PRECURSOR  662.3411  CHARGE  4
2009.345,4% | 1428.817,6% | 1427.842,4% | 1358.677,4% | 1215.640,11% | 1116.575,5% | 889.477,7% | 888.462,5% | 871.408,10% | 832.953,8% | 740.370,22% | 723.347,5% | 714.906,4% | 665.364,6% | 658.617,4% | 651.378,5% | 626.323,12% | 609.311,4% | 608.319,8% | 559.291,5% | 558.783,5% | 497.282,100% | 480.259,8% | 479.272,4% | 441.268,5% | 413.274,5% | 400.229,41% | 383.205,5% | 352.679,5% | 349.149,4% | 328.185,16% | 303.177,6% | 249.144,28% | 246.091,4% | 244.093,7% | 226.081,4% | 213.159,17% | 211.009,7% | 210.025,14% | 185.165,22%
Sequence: VIDLKGDSKC[Carbamidomethyl]VLVYGQMNEPPGAR - very high
Chemical formula: C114H188N32O36S2
Calculated mass: 2645.3305 Da
Error: +1.8 ppm
Matched intensity: 81%
Bond coverage: 11 of 23
Precursor neutral mass: 2645.335 Da
Stretches of unproven order: V1-I2, K5-C10, L12-Q16, G22-R24
Peaks accounted for: 185.17 a(2) | 213.16 b(2) | 226.08 int NE-H2O | 244.09 int NE | 246.09 int MN | 249.14 y(5)(2+) | 303.18 y(3) | 328.19 b(3) | 349.15 int YGQ | 383.21 y(4)-NH3 | 400.23 y(4) | 413.27 a(4) | 441.27 b(4) | 480.26 y(5)-NH3 | 497.28 y(5) | 558.78 b(10)(2+) | 559.29 b(10)(2+) 13C | 608.32 b(11)(2+) | 626.32 y(6) | 723.35 y(7)-NH3 | 740.37 y(7) | 871.41 y(8) | 888.46 b(16)(2+) | 1116.58 b(10) | 1215.64 b(11)

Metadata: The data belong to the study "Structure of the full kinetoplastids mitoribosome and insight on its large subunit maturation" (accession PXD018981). The study's record names Leishmania tarentolae and Trypanosoma cruzi cruzi. The data come from Q Exactive.